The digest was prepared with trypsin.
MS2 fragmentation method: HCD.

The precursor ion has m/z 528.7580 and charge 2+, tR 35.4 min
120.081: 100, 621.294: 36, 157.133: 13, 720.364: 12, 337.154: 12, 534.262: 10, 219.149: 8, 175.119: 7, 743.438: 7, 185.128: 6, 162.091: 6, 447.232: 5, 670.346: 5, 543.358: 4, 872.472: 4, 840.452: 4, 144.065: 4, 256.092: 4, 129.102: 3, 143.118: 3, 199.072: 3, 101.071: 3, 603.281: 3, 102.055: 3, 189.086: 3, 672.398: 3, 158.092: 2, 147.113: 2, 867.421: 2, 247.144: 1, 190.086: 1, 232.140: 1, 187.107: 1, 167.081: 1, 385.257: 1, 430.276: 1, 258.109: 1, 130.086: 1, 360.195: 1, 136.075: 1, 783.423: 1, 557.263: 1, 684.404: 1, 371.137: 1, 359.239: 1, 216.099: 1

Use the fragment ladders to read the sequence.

In neutral form, the 2+ precursor at m/z 528.7580 has a mass of 1055.501 Da.

Reading from the C-terminal end, the y series starts at water plus a proton (19.018):
y1 175.119: +156.101 = R
y2 232.140: +57.021 = G
y3 360.195: +128.055 = Q
y4 447.232: +87.037 = S
y5 534.262: +87.030 = S
y6 621.294: +87.032 = S
y7 720.364: +99.070 = V
y8 867.421: +147.057 = F
What remains between the final y ion and the whole peptide (MH+)? 189.09 = F with the terminal +42.01

b series, read from the N-terminus, beginning at a proton (1.007):
b1 190.086: +189.079 = F with the terminal +42.01
b2 337.154: +147.068 = F

The matching sequence is [+42.0106]-FFVSSSQGR, which has a calculated mass of 1055.504 Da.

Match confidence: 99%
Fragment matches: y1 +R 175.119; y2 +G 232.140; y3 +Q 360.195; y4 +S 447.232; y5 +S 534.262; y6 +S 621.294; y7 +V 720.364; y8 +F 867.421; b1 +[+42.0106]-F 190.086; b2 +F 337.154; y1-NH3 158.092; y6-H2O 603.281; a1 162.091; internal-VS 187.107; internal-SQ 216.099; internal-FV-CO 219.149; internal-FV 247.144; imm(Q) 101.071; imm(F) 120.081